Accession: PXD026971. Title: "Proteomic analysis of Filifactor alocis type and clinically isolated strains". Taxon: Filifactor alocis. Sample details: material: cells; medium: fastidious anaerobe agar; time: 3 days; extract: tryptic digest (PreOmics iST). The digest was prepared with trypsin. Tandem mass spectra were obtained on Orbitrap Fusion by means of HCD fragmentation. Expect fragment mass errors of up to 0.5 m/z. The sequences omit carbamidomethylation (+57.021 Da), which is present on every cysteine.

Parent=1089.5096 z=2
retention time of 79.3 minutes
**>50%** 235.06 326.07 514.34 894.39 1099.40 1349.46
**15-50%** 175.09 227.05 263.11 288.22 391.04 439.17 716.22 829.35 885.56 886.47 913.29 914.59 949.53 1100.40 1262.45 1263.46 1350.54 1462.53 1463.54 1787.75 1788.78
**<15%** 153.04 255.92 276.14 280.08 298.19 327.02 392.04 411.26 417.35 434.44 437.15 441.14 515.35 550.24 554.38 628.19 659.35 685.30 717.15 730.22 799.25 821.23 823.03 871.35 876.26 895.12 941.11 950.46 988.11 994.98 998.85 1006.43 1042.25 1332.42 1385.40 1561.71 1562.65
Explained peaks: 175.09: y1, 235.06: a2, 263.11: b2, 288.22: y2, 391.04: b3, 392.04: b3 13C, 417.35: y3, 514.34: y4, 515.35: y4 13C, 550.24: y10²⁺, 628.19: y5, 685.30: y6, 716.22: b6, 717.15: b6 13C, 799.25: y7, 829.35: b7, 885.56: y16-H2O²⁺, 894.39: y16²⁺, 913.29: y8, 949.53: y17-H2O²⁺, 1042.25: y9, 1099.40: y10, 1100.40: y10 13C, 1262.45: y11, 1263.46: y11 13C, 1332.42: y12-NH3, 1349.46: y12, 1350.54: y12 13C, 1462.53: y13, 1463.54: y13 13C, 1561.71: y14, 1562.65: y14 13C, 1787.75: y16, 1788.78: y16 13C
Suggested sequence: DFQPEVLSYGENNGNPELR
Probability correct: 0.99
Other contenders: none found
Elemental formula: C94H140N26O34
Matched intensity: 72%
Backbone bonds with an ion: 16 of 18
Source protein: Aminotransferase (HMPREF0389_00952, D6GQH7)
Protein's organism: Filifactor alocis
Observed mass: 2177.005 Da
Order not shown by the fragments: D1-F2, P4-E5